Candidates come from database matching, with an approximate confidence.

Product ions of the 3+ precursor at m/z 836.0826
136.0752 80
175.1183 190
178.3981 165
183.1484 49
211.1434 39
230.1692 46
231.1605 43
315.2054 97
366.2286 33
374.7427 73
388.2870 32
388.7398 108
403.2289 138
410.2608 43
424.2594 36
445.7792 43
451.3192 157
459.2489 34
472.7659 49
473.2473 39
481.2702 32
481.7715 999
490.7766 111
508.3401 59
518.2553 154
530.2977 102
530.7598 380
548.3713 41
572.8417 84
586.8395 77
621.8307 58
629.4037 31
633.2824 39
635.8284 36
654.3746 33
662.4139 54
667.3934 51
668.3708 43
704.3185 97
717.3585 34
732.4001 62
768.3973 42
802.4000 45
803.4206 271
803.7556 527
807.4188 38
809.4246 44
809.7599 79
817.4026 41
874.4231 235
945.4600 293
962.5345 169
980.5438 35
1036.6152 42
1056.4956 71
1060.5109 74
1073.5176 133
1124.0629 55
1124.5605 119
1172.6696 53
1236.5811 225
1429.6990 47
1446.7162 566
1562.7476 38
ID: (+304.21)-RVS(+79.97)FADPIYQAGLADDIDR
Estimated confidence: near certain
Elemental formula: C101[13C]7H170N27[15N]2O37P
Calculated monoisotopic mass: 2505.2226 Da
Mass error: +1.4 ppm
Explained intensity: 76%
Backbone bonds with an ion: 13 of 18
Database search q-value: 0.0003
From protein: Telomere-associated protein RIF1 (RIF1, Q5UIP0)
Residues: 2203-2221
Species: Homo sapiens
Order taken from the database: V2-A5, P7-I8, I17-D18
Assignments: 175.1183 (y1), 403.2289 (y3), 518.2553 (y4), 633.2824 (y5), 704.3185 (y6), 817.4026 (y7), 874.4231 (y8), 945.4600 (y9), 1073.5176 (y10), 1236.5811 (y11), 1446.7162 (y13), 231.1605 (b1++), 473.2473 (b5++), 1060.5109 (b6), 530.7598 (b6++), 635.8284 (b8++), 717.3585 (b9++), 1056.4956 (y10-NH3), 1429.6990 (y13-NH3), 629.4037 (b3-H3PO4), 315.2054 (b3-H3PO4++), 388.7398 (b4-H3PO4++), 424.2594 (b5-H3PO4++), 962.5345 (b6-H3PO4), 481.7715 (b6-H3PO4++), 530.2977 (b7-H3PO4++), 1172.6696 (b8-H3PO4), 586.8395 (b8-H3PO4++), 668.3708 (b9-H3PO4++), 732.4001 (b10-H3PO4++), 803.4206 (p-H3PO4+++), 183.1484 (int(PI-CO)), 211.1434 (int(PI)), 136.0752 (imm(Y)), 803.7556 (p-H3PO4+++ iso1)

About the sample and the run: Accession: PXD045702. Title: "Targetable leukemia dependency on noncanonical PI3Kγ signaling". Taxon: Homo sapiens. Sample conditions: extract: phosphopeptide enrichment (Fe-NTA). The enzyme used for digestion was trypsin. For these measurements the instrument was Orbitrap Fusion Lumos and fragmentation was done by HCD.